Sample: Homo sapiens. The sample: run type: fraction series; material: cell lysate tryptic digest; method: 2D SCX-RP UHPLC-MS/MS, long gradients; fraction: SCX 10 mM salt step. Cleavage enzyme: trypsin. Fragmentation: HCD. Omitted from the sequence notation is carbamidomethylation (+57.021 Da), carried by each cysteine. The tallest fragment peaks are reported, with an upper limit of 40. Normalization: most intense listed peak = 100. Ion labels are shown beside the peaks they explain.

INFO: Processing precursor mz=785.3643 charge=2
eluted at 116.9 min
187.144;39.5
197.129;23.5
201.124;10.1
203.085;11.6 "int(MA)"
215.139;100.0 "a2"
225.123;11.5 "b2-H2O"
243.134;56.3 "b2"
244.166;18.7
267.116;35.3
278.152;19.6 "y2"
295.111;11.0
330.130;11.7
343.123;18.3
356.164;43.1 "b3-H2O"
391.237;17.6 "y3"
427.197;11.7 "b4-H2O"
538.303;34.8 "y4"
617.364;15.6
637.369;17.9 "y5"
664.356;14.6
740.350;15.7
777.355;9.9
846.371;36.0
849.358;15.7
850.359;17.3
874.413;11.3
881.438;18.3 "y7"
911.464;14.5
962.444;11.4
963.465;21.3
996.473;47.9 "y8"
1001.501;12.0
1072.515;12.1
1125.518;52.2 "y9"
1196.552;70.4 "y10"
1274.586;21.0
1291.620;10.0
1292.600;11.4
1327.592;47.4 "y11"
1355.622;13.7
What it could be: {"EIMAEDDQ[+0.9840]VFLMK": "confident, 99%"}
PTMs: deamidation on Q8
Calculated mass: 1568.7102 Da
Error: +2.4 ppm
Share of listed intensity explained: 56%
Cleavages seen: 9 of 12
Organism: Homo sapiens
Precursor neutral mass: 1568.714 Da
Residues whose order the peaks leave open: E1-I2, D7-Q8, M12-K13